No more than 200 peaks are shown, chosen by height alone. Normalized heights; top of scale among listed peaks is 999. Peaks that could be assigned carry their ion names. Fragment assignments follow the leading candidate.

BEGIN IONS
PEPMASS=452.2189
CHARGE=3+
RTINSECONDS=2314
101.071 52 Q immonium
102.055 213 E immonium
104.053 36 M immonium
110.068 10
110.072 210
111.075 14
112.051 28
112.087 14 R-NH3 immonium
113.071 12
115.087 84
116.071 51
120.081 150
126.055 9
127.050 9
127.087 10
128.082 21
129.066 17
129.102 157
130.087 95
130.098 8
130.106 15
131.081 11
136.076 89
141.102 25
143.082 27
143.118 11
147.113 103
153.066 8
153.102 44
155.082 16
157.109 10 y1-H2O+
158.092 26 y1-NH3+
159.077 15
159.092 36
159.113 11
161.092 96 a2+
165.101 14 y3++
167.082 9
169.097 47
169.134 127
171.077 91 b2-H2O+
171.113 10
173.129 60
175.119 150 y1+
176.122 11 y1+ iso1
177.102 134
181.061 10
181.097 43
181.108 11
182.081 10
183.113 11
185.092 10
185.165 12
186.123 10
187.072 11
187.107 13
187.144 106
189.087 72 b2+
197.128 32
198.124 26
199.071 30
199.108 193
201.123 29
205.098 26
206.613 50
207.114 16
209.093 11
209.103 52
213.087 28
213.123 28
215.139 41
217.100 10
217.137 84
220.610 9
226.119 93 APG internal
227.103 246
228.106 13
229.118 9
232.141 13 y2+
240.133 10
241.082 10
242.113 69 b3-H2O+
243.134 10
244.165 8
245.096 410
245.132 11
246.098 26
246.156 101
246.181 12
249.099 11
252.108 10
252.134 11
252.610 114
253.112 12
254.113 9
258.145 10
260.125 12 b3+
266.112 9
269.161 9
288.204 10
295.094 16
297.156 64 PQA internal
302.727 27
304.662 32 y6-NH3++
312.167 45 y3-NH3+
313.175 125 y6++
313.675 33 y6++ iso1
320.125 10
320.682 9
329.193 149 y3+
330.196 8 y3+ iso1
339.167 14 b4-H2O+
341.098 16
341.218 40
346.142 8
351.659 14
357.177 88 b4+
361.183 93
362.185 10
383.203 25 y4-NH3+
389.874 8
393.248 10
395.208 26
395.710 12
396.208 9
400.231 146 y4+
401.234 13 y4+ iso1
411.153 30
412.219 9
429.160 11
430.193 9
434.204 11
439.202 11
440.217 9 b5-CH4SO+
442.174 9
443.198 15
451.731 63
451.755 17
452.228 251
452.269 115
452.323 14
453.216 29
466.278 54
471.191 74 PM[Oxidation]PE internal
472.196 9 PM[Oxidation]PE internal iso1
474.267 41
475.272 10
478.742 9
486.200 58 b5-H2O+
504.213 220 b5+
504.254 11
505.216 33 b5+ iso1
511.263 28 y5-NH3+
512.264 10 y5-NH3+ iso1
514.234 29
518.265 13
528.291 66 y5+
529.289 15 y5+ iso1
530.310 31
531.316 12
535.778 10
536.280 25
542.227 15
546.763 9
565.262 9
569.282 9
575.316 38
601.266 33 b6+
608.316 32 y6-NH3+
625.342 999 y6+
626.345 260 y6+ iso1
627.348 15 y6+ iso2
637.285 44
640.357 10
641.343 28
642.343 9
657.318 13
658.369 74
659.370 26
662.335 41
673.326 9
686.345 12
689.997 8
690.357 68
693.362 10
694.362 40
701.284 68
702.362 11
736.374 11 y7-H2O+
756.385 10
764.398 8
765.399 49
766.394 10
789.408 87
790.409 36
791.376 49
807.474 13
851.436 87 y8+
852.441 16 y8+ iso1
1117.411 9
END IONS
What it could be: {"TSAPM[Oxidation]PEPQAPGR": "secure"}
Mods: oxidation on M5; Theoretical neutral mass: 1353.6347 Da; Share of listed intensity explained: 40%; Observed mass: 1353.635 Da; Residues whose order the peaks leave open: T1-S2

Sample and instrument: Taxonomy: Homo sapiens. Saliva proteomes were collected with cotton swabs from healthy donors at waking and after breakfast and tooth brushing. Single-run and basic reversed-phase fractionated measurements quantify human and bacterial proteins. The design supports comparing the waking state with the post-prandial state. Recorded for this sample: material: saliva; clinical group: healthy; fraction: 2. Fragmentation method: HCD.